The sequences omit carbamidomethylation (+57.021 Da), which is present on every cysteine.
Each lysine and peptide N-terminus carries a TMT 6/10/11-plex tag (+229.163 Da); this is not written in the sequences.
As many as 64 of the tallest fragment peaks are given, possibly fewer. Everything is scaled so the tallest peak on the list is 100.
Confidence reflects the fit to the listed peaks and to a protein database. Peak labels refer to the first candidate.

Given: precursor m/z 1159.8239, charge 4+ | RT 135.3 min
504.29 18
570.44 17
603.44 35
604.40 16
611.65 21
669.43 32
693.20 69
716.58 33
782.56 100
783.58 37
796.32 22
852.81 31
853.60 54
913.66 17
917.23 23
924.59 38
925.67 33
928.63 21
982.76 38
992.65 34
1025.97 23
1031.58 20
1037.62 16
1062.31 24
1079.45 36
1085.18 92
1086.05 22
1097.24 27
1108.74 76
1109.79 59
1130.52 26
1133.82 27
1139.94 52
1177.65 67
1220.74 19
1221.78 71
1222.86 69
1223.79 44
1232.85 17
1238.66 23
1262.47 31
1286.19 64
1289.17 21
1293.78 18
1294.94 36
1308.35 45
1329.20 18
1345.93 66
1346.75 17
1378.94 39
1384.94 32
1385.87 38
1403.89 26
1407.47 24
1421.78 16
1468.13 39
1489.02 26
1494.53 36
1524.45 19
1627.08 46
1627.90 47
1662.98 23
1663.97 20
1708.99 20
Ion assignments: 504.29 y2+; 603.44 y3+; 716.58 y4+; 853.60 y5+; 924.59 y6+; 1037.62 y7+; 1221.78 y9+; 611.65 y9++; 1384.94 y10+; 1662.98 y12+; 913.66 y13++; 1345.93 y20++; 570.44 b4+; 669.43 b5+; 782.56 b6+; 1108.74 b9+; 1293.78 b11+; 917.23 b15++; 1627.08 b26++; 1085.18 b26+++; 1238.66 b30+++; 604.40 y3+ isotope; 783.58 b6+ isotope; 1109.79 b9+ isotope; 1663.97 y12+ isotope
Sequences that fit:
* LGGIVLPNDGQCHLENNMYTMSHYYDYPSIAHLVQK: 99%
Modifications: only the fixed ones | Molecular formula: C201[13C]8H317N51[15N]2O60S3 | Precursor error: -1.9 ppm | Bond coverage: 17 of 35 | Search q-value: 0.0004 | Source protein: Integrin beta-1 (ITGB1, P05556) | Position in protein: 290-325 | Neutral mass: 4635.266 Da | Residues whose order the peaks leave open: L1-I4, P7-D9, G10-Q11, C12-E15, N17-H23, Y25-D26, P28-S29, Q35-K36

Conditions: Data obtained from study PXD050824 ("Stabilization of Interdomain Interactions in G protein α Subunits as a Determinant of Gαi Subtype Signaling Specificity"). The sample was prepared from Homo sapiens. Protein cleavage by trypsin. The mass spectrometer used was Orbitrap Fusion, with CID as the fragmentation method. The fragment scans are low resolution (about ±0.5 m/z).